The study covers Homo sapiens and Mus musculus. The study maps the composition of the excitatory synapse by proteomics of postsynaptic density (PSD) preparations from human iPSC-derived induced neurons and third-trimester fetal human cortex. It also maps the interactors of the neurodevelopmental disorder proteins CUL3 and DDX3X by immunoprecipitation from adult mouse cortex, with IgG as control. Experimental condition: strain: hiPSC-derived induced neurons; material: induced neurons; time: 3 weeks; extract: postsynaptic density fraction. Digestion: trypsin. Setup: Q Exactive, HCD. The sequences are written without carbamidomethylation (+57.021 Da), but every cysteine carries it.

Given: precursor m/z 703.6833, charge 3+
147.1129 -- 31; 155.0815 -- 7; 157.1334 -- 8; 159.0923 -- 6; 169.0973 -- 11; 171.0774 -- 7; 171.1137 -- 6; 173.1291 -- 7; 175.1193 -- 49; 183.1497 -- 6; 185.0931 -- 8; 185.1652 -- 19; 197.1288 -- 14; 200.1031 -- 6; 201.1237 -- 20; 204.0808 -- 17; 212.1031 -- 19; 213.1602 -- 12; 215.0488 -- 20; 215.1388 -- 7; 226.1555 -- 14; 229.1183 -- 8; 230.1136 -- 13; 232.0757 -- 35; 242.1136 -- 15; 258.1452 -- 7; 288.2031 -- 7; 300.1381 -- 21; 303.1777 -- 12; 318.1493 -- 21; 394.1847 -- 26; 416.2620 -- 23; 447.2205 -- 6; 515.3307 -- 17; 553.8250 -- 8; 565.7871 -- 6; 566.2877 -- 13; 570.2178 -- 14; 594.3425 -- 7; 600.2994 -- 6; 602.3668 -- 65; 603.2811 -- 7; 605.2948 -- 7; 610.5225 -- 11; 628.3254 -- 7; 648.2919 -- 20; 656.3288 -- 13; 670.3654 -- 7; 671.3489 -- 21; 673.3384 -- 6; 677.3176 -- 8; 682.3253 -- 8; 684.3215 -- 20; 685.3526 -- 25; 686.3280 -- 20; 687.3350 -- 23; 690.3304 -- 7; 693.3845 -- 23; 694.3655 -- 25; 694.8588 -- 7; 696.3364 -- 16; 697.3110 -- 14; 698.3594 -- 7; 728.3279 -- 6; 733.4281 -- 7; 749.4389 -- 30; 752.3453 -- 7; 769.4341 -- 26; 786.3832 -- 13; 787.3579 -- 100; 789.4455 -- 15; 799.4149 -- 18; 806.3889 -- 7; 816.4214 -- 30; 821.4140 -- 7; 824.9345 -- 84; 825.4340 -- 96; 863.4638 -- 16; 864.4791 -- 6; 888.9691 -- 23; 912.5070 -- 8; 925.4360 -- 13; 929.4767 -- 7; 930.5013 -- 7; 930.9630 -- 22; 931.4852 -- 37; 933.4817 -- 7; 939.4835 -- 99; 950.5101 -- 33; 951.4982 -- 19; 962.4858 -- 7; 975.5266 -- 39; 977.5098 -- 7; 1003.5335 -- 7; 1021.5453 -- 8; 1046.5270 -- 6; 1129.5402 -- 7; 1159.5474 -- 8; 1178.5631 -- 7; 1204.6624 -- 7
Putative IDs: {"ACTQPRPNYASNFSVIGAR": "99%"}
Modifications: only the fixed ones; Calculated mass: 2108.0222 Da; Explained intensity: 42%; Bonds covered: 14 of 18; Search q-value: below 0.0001; Protein: Cyclin-G-associated kinase (GAK, O14976); Location: 1141-1159; Species: Homo sapiens
Fragment ions: 175.1193: y1, 303.1777: y3, 416.2620: y4, 515.3307: y5, 602.3668: y6, 749.4389: y7, 863.4638: y8, 950.5101: y9, 1021.5453: y10, 698.3594: y13(2+), 824.9345: y15(2+), 888.9691: y16(2+), 939.4835: y17(2+), 232.0757: b2, 925.4360: b8, 1159.5474: b10, 933.4817: y9-17, 1003.5335: y10-18, 816.4214: y15-17(2+), 930.9630: y17-17(2+), 696.3364: b6-18, 697.3110: b6-17, 204.0808: a2, 628.3254: int PRPNY, 825.4340: y15(2+) M+1